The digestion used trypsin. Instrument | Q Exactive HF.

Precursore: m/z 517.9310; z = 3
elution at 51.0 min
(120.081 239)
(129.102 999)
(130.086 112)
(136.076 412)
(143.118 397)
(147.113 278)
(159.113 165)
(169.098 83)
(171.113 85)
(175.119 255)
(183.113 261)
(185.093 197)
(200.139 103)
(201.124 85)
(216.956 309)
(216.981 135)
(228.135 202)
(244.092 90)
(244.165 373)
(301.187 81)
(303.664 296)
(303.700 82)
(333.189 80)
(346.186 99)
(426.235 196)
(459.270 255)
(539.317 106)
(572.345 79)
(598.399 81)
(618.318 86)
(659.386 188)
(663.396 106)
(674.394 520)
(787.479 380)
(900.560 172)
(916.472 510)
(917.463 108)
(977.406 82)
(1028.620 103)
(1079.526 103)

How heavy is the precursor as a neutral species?
Subtract 1.00728 from the m/z and multiply the result by 3: 1550.771 Da.

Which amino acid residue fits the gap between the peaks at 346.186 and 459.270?
A residue mass of 113.084, that of leucine or isoleucine (L/I), matches the observed gap of 113.084.

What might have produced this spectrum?
1. VNMKYPC(cam)SILNGR (0.99)

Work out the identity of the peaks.
136.076  immonium Y
175.119  y1
346.186  y3
459.270  y4
659.386  y6
916.472  y8
1079.526  y9

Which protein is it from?
FeS assembly protein SufB (SMU_1293c, Q8DTP0), residues 290 to 302.